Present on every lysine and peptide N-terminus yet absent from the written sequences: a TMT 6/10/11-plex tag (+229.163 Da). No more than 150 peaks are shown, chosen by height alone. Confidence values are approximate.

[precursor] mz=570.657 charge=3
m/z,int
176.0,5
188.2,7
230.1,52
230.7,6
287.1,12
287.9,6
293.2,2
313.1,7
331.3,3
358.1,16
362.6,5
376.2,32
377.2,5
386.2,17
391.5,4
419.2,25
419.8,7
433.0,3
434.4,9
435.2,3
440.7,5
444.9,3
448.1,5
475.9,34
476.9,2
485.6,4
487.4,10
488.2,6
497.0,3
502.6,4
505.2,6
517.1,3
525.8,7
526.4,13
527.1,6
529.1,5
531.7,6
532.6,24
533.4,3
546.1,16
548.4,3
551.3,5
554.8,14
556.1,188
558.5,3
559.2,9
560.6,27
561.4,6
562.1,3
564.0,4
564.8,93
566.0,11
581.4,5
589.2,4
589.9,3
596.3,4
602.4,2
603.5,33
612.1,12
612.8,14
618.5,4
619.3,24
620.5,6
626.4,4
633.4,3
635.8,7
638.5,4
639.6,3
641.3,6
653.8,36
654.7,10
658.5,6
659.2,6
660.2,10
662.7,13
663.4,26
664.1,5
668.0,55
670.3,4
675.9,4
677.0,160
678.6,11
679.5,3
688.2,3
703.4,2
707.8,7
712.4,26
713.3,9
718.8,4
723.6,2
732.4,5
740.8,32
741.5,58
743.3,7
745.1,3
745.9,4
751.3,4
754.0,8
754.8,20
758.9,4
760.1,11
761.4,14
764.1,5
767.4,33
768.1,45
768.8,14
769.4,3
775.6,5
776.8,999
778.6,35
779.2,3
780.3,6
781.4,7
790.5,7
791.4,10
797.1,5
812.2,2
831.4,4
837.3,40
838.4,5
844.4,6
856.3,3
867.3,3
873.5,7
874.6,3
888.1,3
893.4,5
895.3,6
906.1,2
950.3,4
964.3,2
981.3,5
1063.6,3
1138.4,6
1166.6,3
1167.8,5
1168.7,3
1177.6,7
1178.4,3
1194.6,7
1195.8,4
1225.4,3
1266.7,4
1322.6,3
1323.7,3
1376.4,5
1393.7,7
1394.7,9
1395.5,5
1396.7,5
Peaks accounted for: 376.2 is y1, 377.2 is y1 isotope, 419.2 is y5^2+, 475.9 is y6^2+, 564.8 is precursor-H2O^3+, 653.8 is y9-H2O^2+, 668.0 is b10^2+, 712.4 is y10^2+, 837.3 is y5, 838.4 is y5 isotope
Proposed peptides:
#1 GVWSTLPVNEK and a sodium ion in place of a proton (+21.982 Da), position not fixed by the fragments	0.40
#2 other	0.60

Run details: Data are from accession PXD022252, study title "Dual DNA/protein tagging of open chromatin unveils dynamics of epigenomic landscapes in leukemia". Source organism: Homo sapiens. The sample: material: nuclear lysate; extract: streptavidin enrichment of biotin-tagged chromatin proteins. The proteins had been digested by trypsin. Fragmentation was carried out by CID, with LTQ Orbitrap as the instrument. Fragment masses are of low resolution, good to about 0.5 m/z.